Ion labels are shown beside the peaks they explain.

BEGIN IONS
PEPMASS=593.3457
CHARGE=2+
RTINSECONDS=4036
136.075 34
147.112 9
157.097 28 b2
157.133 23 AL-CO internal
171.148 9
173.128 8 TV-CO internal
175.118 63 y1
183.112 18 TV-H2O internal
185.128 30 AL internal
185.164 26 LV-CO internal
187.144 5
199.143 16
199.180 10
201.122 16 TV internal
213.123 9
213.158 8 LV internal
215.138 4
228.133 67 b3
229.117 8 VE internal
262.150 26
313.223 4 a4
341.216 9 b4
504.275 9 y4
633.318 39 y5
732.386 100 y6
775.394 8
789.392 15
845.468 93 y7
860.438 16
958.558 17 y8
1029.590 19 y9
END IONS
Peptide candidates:
1. GVALLVETVER	0.99
Chemical formula: C52H92N14O17; Precursor error: +0.3 ppm; Bond coverage: 7 of 10; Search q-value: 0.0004; Residues the ladder does not order: G1-V2, T8-E10

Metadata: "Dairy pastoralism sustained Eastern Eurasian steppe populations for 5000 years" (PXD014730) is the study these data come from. The sample: organism: Homo sapiens (ancient); material: dental calculus; extract: demineralized, SP3 protein extraction. Proteins were subjected to digestion with trypsin. Which instrument? Q Exactive.